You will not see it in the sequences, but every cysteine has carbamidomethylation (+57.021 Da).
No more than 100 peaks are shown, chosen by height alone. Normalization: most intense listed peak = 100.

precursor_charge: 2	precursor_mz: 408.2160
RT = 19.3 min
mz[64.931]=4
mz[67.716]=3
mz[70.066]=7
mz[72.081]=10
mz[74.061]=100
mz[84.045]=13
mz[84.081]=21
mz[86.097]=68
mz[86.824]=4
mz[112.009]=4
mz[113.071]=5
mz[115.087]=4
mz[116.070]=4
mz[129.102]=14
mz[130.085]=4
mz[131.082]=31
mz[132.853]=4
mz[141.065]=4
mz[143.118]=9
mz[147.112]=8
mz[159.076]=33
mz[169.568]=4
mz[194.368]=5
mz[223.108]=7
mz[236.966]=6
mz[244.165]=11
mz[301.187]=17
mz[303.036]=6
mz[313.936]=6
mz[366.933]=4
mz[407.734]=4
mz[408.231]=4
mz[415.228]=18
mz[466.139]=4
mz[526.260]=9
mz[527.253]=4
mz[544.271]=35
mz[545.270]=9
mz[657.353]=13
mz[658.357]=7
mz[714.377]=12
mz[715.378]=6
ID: TGLENGPK - 99%
Mods: none
Molecular formula: C34H58N10O13
Backbone bonds with an ion: 7 of 7
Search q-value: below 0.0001
Organism: Bacillus atrophaeus
Observed mass: 814.417 Da
Fragment assignments: 74.061 -> a1, 86.097 -> Imm-L/I, 544.271 -> y5, 159.076 -> b2, 131.082 -> a2, 84.081 -> Imm-K-NH3, 415.228 -> y4, 301.187 -> y3, 129.102 -> y1-H2O, 657.353 -> y6, 84.045 -> Imm-E-H2O, 714.377 -> y7, 244.165 -> y2, 545.270 -> y5 isotope, 526.260 -> y5-H2O, 147.112 -> y1, 658.357 -> y6 isotope, 70.066 -> Imm-P, 715.378 -> y7 isotope, 130.085 -> y1-NH3, 141.065 -> b2-H2O

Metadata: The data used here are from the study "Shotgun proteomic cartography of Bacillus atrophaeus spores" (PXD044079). The analysed material came from Bacillus atrophaeus ATCC 9372. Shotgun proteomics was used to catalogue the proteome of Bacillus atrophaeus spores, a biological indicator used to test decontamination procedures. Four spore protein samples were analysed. Recorded for this sample: strain: ATCC 9372; material: spores; extract: SDS-PAGE single band, trypsin digest. Enzyme used for proteolysis: trypsin. What were the spectra measured on? Q Exactive HF.